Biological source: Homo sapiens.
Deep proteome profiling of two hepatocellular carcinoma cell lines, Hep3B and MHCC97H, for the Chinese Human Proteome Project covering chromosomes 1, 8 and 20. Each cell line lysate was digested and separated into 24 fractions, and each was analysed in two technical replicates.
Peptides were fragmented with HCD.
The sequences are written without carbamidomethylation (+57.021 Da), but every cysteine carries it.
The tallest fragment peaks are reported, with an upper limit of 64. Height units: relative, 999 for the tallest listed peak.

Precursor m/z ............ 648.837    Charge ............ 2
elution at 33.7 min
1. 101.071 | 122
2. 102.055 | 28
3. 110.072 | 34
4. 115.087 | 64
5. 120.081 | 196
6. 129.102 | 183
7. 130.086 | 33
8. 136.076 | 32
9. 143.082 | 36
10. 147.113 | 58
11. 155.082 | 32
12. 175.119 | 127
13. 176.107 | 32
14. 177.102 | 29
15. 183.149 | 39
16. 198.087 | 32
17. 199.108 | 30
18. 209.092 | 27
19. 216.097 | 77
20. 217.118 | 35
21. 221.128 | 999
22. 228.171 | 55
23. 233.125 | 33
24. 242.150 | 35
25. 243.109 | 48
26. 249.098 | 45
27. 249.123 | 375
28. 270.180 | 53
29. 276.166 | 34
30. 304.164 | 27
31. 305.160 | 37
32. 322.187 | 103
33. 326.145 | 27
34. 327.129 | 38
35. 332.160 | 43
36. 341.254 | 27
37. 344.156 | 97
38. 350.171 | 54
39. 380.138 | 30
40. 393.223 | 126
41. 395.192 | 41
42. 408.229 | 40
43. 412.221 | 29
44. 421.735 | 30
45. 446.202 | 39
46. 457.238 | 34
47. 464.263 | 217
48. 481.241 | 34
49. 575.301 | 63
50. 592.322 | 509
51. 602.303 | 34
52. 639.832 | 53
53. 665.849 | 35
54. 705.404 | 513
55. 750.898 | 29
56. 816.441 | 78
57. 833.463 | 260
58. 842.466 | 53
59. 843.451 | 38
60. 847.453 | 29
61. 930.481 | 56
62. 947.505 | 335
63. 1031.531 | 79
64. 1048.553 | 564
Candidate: TFTNQIQAAFR (prob. 99%)
Formula: C58H89N17O17
Calculated mass: 1295.6622 Da
Precursor neutral mass: 1295.659 Da
Order not shown by the fragments: T1-F2
Annotation: 221.128 = a2, 1048.553 = y9, 705.404 = y6, 592.322 = y5, 249.123 = b2, 947.505 = y8, 833.463 = y7, 464.263 = y4, 120.081 = F immonium, 175.119 = y1, 393.223 = y3, 101.071 = Q immonium, 322.187 = y2, 344.156 = internal-TNQ, 1031.531 = y9-NH3, 816.441 = y7-NH3, 216.097 = internal-TN, 115.087 = internal-AA-CO, 930.481 = y8-NH3, 350.171 = b3, 639.832 = prec-H2O++, 243.109 = internal-NQ, 332.160 = b3-H2O, 446.202 = b4-H2O, 305.160 = y2-NH3, 143.082 = internal-AA, 242.150 = internal-QI, 457.238 = internal-TNQI, 198.087 = internal-TN-H2O, 326.145 = internal-TNQ-H2O